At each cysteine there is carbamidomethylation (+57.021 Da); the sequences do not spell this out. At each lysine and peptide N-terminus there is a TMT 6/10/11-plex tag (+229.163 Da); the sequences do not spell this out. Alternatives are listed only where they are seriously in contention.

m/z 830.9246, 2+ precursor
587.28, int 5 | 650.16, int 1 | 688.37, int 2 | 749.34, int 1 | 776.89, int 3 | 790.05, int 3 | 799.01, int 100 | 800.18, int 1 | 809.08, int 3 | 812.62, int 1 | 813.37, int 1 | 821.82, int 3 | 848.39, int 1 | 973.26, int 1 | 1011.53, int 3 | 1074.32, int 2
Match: SM[Oxidation]SVYCTPNK
Match confidence: 90%
Mods: oxidation on M2
Formula: C65[13C]8H119N15[15N]2O22S2
Mass error: -1.2 ppm
Share of listed intensity explained: 11%
Backbone bonds with an ion: 3 of 9
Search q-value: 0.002
Protein match: Sarcoplasmic/endoplasmic reticulum calcium ATPase 2 (Atp2a2, O55143)
Organism: Mus musculus
Measured neutral mass: 1659.835 Da
Identified fragments: y3 at 587.28 | y4 at 688.37 | prec-H2O²⁺ at 821.82 | y6 at 1011.53 | b7 at 1074.32

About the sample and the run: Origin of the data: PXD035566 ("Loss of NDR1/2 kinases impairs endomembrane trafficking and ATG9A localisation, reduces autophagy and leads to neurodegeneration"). Taxon: Mus musculus. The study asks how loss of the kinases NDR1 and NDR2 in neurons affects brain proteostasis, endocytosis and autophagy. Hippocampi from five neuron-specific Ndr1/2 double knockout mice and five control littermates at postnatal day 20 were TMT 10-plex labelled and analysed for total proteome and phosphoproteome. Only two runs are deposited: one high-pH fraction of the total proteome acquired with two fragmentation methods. Experimental condition: strain: C57BL/6J background; material: hippocampus; time: postnatal day 20; extract: total proteome (phospho-enrichment flow-through), high-pH reversed-phase fraction; tmt mix: 5 control and 5 Ndr1/2 double knockout hippocampi; fraction: high-pH fraction 4. Enzymatic digestion was performed using trypsin. The instrument was Orbitrap Eclipse, and the fragmentation method was CID. Fragment masses are of low resolution, good to about 0.5 m/z.